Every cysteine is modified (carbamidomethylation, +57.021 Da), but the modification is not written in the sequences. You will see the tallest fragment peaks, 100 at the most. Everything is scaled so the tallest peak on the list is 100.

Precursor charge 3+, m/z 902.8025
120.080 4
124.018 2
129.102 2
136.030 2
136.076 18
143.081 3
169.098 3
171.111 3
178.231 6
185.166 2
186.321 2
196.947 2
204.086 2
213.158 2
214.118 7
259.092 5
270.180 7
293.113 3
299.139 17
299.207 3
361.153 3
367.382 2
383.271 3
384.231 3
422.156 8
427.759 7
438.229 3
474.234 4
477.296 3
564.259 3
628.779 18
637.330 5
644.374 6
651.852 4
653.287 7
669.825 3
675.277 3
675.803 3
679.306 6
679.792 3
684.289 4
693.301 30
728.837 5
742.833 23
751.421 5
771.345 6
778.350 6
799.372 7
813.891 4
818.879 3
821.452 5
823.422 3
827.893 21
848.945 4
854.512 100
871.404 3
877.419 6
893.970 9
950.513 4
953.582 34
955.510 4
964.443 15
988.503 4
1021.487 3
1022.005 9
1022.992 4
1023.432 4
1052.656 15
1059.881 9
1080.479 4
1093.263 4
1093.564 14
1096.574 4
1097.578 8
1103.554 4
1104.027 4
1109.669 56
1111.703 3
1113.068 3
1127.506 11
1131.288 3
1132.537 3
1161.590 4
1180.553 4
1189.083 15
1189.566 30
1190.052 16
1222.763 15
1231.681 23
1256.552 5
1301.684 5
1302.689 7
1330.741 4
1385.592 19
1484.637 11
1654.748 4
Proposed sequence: DTEAHVPDVYEEVLGVVPITTLGPR
Match probability: 0.90
Molecular formula: C121H192N30O40; Calculated mass: 2705.3912 Da; Bonds covered: 11 of 24; Protein match: Major vault protein (Mvp, Q9EQK5); Cleavage: one end was not made by the enzyme
Interpreted peaks: y8 = 854.512, y11 = 1109.669, y9 = 953.582, b12 2+ = 693.301, b13 2+ = 742.833, b15 2+ = 827.893, b12 = 1385.592, Imm-Y = 136.076, b11 2+ = 628.779, y10 = 1052.656, y12 = 1222.763, b9 = 964.443, b13 = 1484.637, b10 = 1127.506, int. YEE = 422.156, b14 2+ = 799.372, int. VLG = 270.180, y8 2+ = 427.759, b6 = 653.287, y6 = 644.374, b16 2+ = 877.419, int. EE = 259.092, b11 = 1256.552, b12-H2O 2+ = 684.289, b15 = 1654.748, b15-H2O 2+ = 818.879, int. YE = 293.113, b10 2+ = 564.259, y9 2+ = 477.296

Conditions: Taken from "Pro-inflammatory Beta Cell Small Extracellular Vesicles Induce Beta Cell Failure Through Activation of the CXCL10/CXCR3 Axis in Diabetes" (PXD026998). The sample is from Mus musculus. Sample conditions: strain: MIN6; material: small extracellular vesicles from beta cells; treatment: pro-inflammatory cytokines. Proteins were subjected to digestion with trypsin. Measured on Orbitrap Fusion Lumos (HCD).